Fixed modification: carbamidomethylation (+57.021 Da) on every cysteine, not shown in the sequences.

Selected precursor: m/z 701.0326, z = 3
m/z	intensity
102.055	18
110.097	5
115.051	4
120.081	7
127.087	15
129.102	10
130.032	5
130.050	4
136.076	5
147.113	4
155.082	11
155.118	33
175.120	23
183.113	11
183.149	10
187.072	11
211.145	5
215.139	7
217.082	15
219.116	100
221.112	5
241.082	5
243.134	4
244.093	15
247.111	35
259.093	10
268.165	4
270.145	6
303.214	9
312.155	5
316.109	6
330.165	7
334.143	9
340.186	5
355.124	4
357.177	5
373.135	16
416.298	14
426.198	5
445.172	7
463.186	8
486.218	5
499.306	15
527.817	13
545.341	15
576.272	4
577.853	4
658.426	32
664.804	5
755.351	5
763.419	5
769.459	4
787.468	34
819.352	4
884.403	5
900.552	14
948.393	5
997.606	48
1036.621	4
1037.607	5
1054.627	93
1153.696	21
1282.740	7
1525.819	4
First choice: M[+15.9949]VSELGGEEVGPLELEIKR
Estimated confidence: 0.99
Mods: oxidation on M1
Molecular formula: C90H153N23O32S
Monoisotopic mass: 2100.0773 Da
Matched intensity: 87%
Backbone bonds with an ion: 15 of 18
Precursor neutral mass: 2100.076 Da
Peak assignments: [(219.116, "a2+"), (1054.627, "y9+"), (997.606, "y8+"), (247.111, "b2+"), (787.468, "y6+"), (658.426, "y5+"), (175.120, "y1+"), (1153.696, "y10+"), (102.055, "E immonium"), (373.135, "internal GGEE"), (217.082, "internal SE"), (545.341, "y4+"), (127.087, "internal GP-CO"), (499.306, "y8++"), (244.093, "internal GGE"), (900.552, "y7+"), (416.298, "y3+"), (527.817, "y9++"), (155.082, "internal GP"), (183.113, "b2-CH4SO+"), (187.072, "internal GE"), (259.093, "internal EE"), (183.149, "internal PL-CO"), (334.143, "b3+"), (303.214, "y2+"), (463.186, "b4+"), (1282.740, "y11+"), (215.139, "internal EL-CO"), (445.172, "b4-H2O+"), (330.165, "internal SEL"), (270.145, "b3-CH4SO+"), (1037.607, "y9-NH3+"), (241.082, "internal EE-H2O"), (763.419, "y14++"), (340.186, "internal PLE"), (357.177, "internal ELGG"), (211.145, "internal PL"), (948.393, "b9+"), (884.403, "b9-CH4SO+"), (312.155, "internal SEL-H2O"), (819.352, "b8+"), (1525.819, "y14+"), (1036.621, "y9-H2O+"), (576.272, "b5+"), (115.051, "internal GG"), (243.134, "internal EL"), (769.459, "y6-H2O+"), (268.165, "internal GPL")]

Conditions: Sample source (organism): Homo sapiens. The sample: material: ejaculated spermatozoa. The proteins had been digested by trypsin. How were the ions fragmented? By HCD.